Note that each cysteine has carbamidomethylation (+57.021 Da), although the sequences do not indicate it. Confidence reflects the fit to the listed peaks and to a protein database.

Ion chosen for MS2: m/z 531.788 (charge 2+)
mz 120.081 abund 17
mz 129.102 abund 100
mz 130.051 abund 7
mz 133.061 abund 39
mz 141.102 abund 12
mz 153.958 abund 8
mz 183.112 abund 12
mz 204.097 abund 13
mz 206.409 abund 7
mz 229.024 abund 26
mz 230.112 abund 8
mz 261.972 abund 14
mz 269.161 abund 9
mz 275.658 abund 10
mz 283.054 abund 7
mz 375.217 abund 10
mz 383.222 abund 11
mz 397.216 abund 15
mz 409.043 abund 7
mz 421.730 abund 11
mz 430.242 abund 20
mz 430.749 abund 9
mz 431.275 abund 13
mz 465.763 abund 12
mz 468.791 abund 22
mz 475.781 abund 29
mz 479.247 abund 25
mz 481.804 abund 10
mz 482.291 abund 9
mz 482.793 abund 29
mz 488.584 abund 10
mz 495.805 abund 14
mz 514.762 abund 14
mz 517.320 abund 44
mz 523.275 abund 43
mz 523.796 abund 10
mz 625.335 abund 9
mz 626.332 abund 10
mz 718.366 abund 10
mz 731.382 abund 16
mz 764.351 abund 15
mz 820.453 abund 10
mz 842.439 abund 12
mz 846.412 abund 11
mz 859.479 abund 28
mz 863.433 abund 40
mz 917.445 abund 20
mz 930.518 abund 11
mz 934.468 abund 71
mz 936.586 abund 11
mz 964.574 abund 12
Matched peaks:
133.061,y1+ +N
204.097,y2+ +A
863.433,y7+
934.468,y8+ +A
859.479,b7+
430.242,b7++
930.518,b8+ +A
465.763,b8++
846.412,y7-NH3+
917.445,y8-NH3+
183.112,b2-NH3+
842.439,b7-NH3+
421.730,b7-NH3++
523.275,p-NH3++
120.081,Imm-F
Proposed sequence: KAQRLFDAN (prob. 98%)
Formula: C46H75N15O14; Calculated monoisotopic mass: 1061.5618 Da; Explained intensity: 38%; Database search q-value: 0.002; Taxon: Homo sapiens; Precursor neutral mass: 1061.561 Da

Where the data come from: Species sampled: Homo sapiens. Experimental condition: material: frontal cortex; clinical group: Alzheimer's disease. Proteins were proteolysed with Lys-N. Instrument: Orbitrap Eclipse; fragmentation: HCD.